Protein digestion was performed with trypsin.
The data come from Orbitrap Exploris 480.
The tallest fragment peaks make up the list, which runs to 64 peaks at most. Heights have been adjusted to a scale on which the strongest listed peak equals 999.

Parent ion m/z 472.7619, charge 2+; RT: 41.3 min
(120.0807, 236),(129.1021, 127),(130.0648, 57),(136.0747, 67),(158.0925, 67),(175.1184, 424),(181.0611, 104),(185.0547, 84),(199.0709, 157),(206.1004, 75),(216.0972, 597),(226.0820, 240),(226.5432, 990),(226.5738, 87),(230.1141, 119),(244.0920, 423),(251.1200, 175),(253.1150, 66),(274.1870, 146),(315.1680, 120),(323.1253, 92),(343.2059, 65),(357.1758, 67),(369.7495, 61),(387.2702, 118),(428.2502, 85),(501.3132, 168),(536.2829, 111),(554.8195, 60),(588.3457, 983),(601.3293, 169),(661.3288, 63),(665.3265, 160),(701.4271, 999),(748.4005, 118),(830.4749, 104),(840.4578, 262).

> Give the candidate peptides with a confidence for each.
NELSNLVR
P(correct): 99%

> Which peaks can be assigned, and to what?
158.09 y1-NH3 | 175.12 y1 | 216.10 a2 | 226.08 b2-H2O | 244.09 b2 | 274.19 y2 | 315.17 LSN internal | 357.18 b3 | 387.27 y3 | 428.25 LSNL internal | 501.31 y4 | 588.35 y5 | 701.43 y6 | 830.47 y7

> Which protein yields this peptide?
UTP--glucose-1-phosphate uridylyltransferase (DAEQUDRAFT_746245, A0A165NMU1, Daedalea quercina), residues 39 to 46; it is shared, with other genes numbering 1.